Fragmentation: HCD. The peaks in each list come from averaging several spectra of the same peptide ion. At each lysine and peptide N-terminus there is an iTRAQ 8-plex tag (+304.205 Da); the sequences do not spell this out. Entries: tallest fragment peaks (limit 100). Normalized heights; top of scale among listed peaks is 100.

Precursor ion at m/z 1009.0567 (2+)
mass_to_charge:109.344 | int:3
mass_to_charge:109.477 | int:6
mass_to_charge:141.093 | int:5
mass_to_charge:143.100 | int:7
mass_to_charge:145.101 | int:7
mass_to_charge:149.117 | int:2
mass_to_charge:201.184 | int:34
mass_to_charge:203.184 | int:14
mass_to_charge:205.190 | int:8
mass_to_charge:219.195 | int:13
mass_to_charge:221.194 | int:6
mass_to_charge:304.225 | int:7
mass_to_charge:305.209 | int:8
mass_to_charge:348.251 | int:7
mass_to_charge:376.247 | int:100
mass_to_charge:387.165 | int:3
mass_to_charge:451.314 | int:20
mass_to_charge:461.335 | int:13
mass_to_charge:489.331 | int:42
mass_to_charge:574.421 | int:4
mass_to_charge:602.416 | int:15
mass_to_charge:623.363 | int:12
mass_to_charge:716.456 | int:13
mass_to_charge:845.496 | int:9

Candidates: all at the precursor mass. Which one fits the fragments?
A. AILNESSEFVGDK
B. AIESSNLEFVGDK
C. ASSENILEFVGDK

Pick A, AILNESSEFVGDK.

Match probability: 99%
Marked peaks: 376.25 (b1); 489.33 (b2); 451.31 (y1); 602.42 (b3); 461.34 (a2); 716.46 (b4); 623.36 (y3); 845.50 (b5); 305.21 (cleaved tag); 348.25 (a1); 574.42 (a3)